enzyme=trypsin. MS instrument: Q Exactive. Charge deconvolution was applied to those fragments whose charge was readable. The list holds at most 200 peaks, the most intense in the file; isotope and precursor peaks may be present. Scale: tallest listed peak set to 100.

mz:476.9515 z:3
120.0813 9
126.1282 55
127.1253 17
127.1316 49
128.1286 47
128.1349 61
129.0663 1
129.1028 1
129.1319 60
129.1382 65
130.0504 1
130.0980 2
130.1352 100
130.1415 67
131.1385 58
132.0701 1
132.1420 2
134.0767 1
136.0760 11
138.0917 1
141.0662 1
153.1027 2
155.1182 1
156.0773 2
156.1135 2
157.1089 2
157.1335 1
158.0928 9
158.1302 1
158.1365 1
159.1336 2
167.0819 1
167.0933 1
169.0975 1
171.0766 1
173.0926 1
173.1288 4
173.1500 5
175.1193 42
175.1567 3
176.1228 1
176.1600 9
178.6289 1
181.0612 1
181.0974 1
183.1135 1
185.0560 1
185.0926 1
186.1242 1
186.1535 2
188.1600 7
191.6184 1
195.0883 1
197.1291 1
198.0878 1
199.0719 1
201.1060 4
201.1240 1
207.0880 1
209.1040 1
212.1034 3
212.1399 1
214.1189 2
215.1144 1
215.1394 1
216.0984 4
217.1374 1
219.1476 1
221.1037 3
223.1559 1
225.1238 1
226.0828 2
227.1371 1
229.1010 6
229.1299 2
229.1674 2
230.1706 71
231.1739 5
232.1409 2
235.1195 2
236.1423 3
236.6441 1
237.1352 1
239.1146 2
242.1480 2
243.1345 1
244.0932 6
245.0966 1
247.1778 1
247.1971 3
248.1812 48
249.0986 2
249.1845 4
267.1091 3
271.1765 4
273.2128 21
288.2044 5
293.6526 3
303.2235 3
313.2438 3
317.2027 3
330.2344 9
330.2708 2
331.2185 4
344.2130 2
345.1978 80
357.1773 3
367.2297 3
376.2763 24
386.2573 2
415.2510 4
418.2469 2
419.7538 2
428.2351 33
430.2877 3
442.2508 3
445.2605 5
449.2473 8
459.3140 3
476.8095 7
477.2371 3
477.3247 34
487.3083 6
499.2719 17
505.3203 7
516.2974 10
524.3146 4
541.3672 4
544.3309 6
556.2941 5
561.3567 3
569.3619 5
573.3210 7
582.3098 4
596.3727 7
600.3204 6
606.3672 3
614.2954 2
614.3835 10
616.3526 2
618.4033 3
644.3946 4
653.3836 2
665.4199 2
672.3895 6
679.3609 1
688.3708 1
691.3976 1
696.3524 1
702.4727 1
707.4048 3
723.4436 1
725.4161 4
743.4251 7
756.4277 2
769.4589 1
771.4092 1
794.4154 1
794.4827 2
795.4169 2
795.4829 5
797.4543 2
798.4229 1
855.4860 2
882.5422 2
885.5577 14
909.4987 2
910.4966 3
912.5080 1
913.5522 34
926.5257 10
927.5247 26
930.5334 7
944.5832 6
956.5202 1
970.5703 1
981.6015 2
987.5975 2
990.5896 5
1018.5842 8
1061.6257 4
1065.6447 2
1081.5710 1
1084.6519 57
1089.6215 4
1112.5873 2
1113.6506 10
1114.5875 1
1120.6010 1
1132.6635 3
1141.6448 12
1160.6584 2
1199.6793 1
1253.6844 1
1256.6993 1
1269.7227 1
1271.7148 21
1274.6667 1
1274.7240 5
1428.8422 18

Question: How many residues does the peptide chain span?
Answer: The peptide has 8 residues.

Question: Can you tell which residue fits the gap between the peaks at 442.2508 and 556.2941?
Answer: Gap 114.0433: asparagine (N), residue mass 114.0429.

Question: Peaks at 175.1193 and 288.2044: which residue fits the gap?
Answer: Here the gap is 113.0851, a match for leucine or isoleucine (L/I) with its residue mass of 113.0841.

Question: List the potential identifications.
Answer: (tmt)-DPNK(tmt)PMIR, probability 0.95

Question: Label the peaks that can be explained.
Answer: 175.1193 = y1 +R, 288.2044 = y2 +I, 516.2974 = y4 +PM, 987.5975 = y6 +NK(tmt), 1084.6519 = y7 +P, 345.1978 = b1 +(tmt)-D, 442.2508 = b2 +P, 556.2941 = b3 +N, 913.5522 = b4 +K(tmt), 1141.6448 = b6 +PM, 157.1089 = y1-H2O, 158.0928 = y1-NH3, 271.1765 = y2-NH3, 499.2719 = y4-NH3, 970.5703 = y6-NH3, 317.2027 = a1, 885.5577 = a4, 1113.6506 = a6, 1428.8422 = precursor, 569.3619 = internal-PNK(tmt), 797.4543 = internal-PNK(tmt)PM, 230.1706 = whole tag, 126.1282 = reporter, 127.1253 = reporter, 127.1316 = reporter, 128.1286 = reporter, 128.1349 = reporter, 129.1319 = reporter, 129.1382 = reporter, 130.1352 = reporter, 130.1415 = reporter, 131.1385 = reporter, 132.1420 = reporter iso1, 176.1228 = y1 iso1, 231.1739 = whole tag iso1

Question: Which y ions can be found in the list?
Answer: y1, y2, y4, y6 and y7.

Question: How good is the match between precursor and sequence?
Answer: Error +0.2 ppm vs. calculated m/z 476.9514.

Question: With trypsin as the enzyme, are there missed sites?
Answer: No.

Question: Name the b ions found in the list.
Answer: b1, b2, b3, b4 and b6.